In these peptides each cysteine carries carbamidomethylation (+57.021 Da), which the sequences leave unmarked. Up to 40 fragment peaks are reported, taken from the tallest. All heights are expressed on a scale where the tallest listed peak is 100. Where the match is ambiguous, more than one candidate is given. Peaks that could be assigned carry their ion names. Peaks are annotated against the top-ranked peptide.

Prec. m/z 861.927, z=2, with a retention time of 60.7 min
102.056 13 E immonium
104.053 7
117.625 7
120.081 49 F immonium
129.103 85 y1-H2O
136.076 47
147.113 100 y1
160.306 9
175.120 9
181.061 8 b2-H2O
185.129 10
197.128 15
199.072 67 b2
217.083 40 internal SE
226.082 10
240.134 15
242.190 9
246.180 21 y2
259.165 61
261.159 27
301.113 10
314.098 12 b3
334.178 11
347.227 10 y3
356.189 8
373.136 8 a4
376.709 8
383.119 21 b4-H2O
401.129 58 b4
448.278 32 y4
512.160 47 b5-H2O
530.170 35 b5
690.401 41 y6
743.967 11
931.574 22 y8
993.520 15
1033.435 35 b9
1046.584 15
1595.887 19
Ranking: {"(-17.03)-QSDSEFDKILETTVK": 0.99}
PTMs: cyclisation to pyroglutamate on the N-terminus
Calculated monoisotopic mass: 1721.8360 Da
Backbone bonds with an ion: 10 of 14
Protein match: Fructose-bisphosphate aldolase class 1 (fda, S5ZL84)
Neutral mass: 1721.839 Da

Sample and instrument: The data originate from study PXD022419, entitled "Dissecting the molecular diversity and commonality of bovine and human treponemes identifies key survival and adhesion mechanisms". The sample: organism: Treponema pedis; material: cell pellet. The peptides result from digestion with trypsin. These spectra were measured on Q Exactive.